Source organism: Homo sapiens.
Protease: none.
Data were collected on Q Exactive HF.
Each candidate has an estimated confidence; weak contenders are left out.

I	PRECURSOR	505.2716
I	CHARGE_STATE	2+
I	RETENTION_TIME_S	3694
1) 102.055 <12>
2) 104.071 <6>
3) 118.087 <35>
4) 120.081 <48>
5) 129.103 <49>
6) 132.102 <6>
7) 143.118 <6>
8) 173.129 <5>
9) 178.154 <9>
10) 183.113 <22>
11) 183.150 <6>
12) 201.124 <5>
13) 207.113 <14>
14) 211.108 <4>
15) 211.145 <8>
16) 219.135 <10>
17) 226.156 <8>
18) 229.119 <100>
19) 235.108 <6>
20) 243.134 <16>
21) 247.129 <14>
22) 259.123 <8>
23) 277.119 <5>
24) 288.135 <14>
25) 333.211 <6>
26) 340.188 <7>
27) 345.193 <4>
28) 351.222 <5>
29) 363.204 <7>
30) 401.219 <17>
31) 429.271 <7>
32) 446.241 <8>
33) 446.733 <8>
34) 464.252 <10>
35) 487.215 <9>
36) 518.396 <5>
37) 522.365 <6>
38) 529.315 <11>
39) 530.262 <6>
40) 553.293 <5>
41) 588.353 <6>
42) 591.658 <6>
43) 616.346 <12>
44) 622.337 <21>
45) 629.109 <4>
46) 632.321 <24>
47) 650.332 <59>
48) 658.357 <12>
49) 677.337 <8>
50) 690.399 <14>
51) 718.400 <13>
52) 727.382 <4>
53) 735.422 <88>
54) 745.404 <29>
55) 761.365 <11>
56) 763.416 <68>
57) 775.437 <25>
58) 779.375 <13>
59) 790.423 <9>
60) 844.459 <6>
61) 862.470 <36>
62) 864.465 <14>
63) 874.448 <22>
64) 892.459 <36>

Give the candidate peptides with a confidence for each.
1. FSKTWIEV (99%)

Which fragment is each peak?
immonium E: 102.055
y1: 118.087
immonium F: 120.081
a2: 207.113
y2-H2O: 229.119
b2: 235.108
internal IE: 243.134
y2: 247.129
internal TW: 288.135
b3-H2O: 345.193
b3: 363.204
internal TWI: 401.219
b4-H2O: 446.241
b7 2+: 446.733
b4: 464.252
internal KTWI: 529.315
internal TWIE: 530.262
a5: 622.337
b5-H2O: 632.321
b5: 650.332
a6: 735.422
b6-H2O: 745.404
b6: 763.416
y6: 775.437
y7-H2O: 844.459
y7: 862.470
a7: 864.465
b7-H2O: 874.448
b7: 892.459

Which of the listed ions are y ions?
y1, y2, y6 and y7.